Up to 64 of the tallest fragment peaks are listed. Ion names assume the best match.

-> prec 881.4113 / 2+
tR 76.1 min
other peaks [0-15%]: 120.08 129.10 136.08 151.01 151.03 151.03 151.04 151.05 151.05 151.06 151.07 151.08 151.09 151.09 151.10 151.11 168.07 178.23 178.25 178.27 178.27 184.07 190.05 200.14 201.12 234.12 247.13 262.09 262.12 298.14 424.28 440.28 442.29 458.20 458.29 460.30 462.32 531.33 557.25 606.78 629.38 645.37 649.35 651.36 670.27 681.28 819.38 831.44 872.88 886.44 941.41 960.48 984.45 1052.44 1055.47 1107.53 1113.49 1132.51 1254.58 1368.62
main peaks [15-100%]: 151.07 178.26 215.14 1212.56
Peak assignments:
- y2 +DL, 247.13
- b2 +AK, 200.14
- b5 +FAL, 531.33
- b6 +N, 645.37
- b8 +GE, 831.44
- b9 +E, 960.48
- b10 +F, 1107.53
- b11 +M(ox), 1254.58
- b12 +N, 1368.62
- immonium F, 120.08
Suggested sequence: AKFALNGEEFM(ox)NFDL
Reliability: 0.90
Modifications: oxidation on M11
Elemental formula: C80H116N18O25S
Monoisotopic mass: 1760.8080 Da
Mass error: +0.0 ppm
Bond coverage: 9 of 14
Protein: IgG receptor FcRn large subunit p51 (FCGRT, P55899)
Location: 131-145
Organism: Homo sapiens
Order taken from the database: A1-K2, F3-L5, G7-E8, D14-L15

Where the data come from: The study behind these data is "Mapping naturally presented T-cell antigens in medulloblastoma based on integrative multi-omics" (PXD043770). Biological source: Homo sapiens. Conditions of this sample: material: brain tumor tissue; clinical group: medulloblastoma; extract: HLA class II immunoprecipitation (Tü39 and L243). The workflow contained no protease digestion step. For these measurements the instrument was Orbitrap Fusion Lumos and fragmentation was done by HCD.